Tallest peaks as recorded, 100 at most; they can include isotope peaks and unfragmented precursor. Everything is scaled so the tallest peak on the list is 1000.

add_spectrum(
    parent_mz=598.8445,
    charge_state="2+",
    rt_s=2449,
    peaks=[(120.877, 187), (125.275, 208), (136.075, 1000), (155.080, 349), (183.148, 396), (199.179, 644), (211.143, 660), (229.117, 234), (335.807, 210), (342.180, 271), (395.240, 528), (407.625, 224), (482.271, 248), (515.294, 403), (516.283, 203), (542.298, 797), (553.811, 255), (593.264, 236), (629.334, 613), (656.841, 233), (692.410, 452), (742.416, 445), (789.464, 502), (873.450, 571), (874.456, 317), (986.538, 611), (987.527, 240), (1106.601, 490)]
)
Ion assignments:
515.294  y5
629.334  y6
742.416  y7
873.450  y8
986.538  y9
542.298  y10^2
211.143  b2
183.148  a2
342.180  internal PLM
874.456  y8 13C
Proposed peptide: LPLMINPVSGR
Confidence: 99%
Alternative assignments: n/a
Elemental formula: C53H93N15O14S
Theoretical neutral mass: 1195.6747 Da
Precursor mass error: -0.2 ppm
Bond coverage: 6 of 10
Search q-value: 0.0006
Observed mass: 1195.674 Da
Order not fixed by the main ion series: P7-R11

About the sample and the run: The digesting enzyme was trypsin. MS2 spectra: HCD, acquired on Orbitrap Exploris 480.